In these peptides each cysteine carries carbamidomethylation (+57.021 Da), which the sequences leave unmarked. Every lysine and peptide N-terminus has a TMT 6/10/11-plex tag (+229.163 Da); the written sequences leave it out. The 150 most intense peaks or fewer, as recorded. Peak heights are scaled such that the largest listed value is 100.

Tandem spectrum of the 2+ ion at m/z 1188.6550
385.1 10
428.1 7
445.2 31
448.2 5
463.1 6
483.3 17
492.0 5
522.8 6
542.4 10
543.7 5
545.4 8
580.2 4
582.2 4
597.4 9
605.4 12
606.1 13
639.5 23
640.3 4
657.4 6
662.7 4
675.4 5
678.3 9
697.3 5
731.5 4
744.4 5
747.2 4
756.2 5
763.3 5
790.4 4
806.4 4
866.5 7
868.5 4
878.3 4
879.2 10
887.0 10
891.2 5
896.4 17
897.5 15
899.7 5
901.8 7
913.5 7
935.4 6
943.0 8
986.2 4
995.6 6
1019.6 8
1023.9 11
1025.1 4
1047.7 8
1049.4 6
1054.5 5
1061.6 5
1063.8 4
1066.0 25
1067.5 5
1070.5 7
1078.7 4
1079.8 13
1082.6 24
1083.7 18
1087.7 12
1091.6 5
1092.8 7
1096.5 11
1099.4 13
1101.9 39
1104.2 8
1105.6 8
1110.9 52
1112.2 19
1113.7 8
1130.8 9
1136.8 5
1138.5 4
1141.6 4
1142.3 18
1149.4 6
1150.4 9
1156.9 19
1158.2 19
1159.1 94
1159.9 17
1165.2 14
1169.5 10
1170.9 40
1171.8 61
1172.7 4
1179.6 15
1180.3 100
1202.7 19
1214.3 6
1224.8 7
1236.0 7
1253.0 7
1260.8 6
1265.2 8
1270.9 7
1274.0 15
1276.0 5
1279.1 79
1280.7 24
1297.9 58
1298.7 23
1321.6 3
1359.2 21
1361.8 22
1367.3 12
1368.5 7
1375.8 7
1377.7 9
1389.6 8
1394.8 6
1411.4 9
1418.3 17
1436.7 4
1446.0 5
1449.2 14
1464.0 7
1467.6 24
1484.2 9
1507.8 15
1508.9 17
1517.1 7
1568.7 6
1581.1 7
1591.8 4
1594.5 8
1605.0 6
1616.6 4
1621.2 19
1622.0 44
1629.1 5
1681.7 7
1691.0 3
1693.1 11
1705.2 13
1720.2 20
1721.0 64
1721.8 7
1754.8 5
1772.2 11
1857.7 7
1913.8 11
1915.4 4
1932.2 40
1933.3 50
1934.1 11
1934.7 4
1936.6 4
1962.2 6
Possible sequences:
  VYIGSFWSQPLLVPDNRR [secure]
Modifications: only the fixed ones | Calculated mass: 2375.2953 Da | Precursor mass error: +0.1 ppm | Matched intensity: 24% | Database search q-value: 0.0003 | From protein: EH domain-containing protein 2 (EHD2, Q9NZN4) | Protein positions: 252-269 | Taxon: Homo sapiens
Fragment assignments:
445.2 → y3
657.4 → y5
1079.8 → y9
1772.2 → y15
605.4 → b3
662.7 → b4
896.4 → b6
1082.6 → b7
1169.5 → b8
1297.9 → b9
1394.8 → b10
1507.8 → b11
1720.2 → b13
1932.2 → b15
1101.9 → b17^2
542.4 → y4-H2O
1464.0 → y12-NH3
731.5 → b5-H2O
1280.7 → b9-NH3
1377.7 → b10-NH3
1179.6 → prec-H2O^2
1083.7 → b7 M+1
1298.7 → b9 M+1
1508.9 → b11 M+1
1933.3 → b15 M+1

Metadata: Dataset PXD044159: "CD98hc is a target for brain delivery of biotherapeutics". The origin of the sample is Homo sapiens. Enzymatic digestion was performed using trypsin. Recorded with CID fragmentation (instrument: Orbitrap Fusion). Expect fragment mass errors of up to 0.5 m/z.